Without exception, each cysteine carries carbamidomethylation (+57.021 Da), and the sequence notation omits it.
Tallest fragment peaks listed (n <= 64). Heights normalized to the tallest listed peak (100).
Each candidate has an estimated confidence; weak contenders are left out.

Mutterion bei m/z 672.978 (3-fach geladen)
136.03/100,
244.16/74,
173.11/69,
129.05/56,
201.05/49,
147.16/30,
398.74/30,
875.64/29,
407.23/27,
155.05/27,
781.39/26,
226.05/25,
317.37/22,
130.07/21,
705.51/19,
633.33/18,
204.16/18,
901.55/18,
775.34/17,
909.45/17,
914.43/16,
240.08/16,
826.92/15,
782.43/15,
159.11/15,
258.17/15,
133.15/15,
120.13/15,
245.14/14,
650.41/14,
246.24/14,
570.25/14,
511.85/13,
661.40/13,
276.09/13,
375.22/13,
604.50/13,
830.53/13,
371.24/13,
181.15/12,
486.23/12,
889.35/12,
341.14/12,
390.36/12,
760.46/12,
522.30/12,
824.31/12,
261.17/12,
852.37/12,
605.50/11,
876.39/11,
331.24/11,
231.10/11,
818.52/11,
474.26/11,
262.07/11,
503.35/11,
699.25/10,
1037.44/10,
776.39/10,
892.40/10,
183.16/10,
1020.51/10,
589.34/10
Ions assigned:
* 120.13 = Imm-F
* 129.05 = y1-18
* 136.03 = Imm-Y
* 147.16 = y1
* 173.11 = a2
* 201.05 = b2
* 204.16 = y3^2+
* 244.16 = y2
* 407.23 = y3
* 522.30 = y4
* 633.33 = y5-17
* 650.41 = y5
* 781.39 = y6
* 782.43 = y6 isotope
* 852.37 = b7
* 892.40 = y7-17
* 909.45 = y7
* 1020.51 = y8-17
* 1037.44 = y8
Shortlist: {"AEFNKDFQQQMQN[Deamidated]YPK": "probable", "AEFNKDFQQQMQ[Deamidated]NYPK": "unlikely"}
Formula: C89H129N23O29S
Calculated monoisotopic mass: 2015.9047 Da
Intensity explained: 47%
Bonds covered: 10 of 15
Source protein: Tetraspanin (CD63, A0A0B8RZP2)
Protein positions: 113-128
Neutral mass: 2015.912 Da
Order not fixed by the main ion series: A1-E2, F3-F7

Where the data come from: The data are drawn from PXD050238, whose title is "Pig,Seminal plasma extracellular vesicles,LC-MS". The sample analysed here came from Sus scrofa domesticus. Proteins were subjected to digestion with trypsin. Instrument: Orbitrap Fusion; fragmentation: HCD. Fragment tolerance: 0.5 m/z.